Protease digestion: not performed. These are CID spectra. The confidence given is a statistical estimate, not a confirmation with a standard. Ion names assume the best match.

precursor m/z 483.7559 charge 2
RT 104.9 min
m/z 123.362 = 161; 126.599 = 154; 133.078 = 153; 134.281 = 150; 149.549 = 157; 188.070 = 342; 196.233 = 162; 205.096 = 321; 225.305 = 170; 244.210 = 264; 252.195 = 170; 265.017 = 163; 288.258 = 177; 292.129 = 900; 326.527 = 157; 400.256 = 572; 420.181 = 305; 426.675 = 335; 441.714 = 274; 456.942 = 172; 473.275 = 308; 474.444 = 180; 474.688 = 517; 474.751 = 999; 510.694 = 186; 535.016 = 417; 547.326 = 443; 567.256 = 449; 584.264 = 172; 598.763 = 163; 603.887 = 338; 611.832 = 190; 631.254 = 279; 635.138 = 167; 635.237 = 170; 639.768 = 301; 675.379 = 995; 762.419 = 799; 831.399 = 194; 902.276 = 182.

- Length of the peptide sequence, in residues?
  Peptide length = 9 residues.

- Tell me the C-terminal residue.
  Residue: tryptophan (W).

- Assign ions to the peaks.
  y1 +W (205.096); y2 +S (292.129); y4 +GA (420.181); y5 +F (567.256); b4 (400.256); b5 +F (547.326); b7 +GA (675.379); b8 +S (762.419); p-H2O 2+ (474.751)

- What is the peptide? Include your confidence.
  KATVFGASW [confident, 99%]

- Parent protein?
  Homeobox protein Hox-A9 (HOXA9, P31269), residues 59 to 67.

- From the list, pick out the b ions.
  b4, b5, b7 and b8.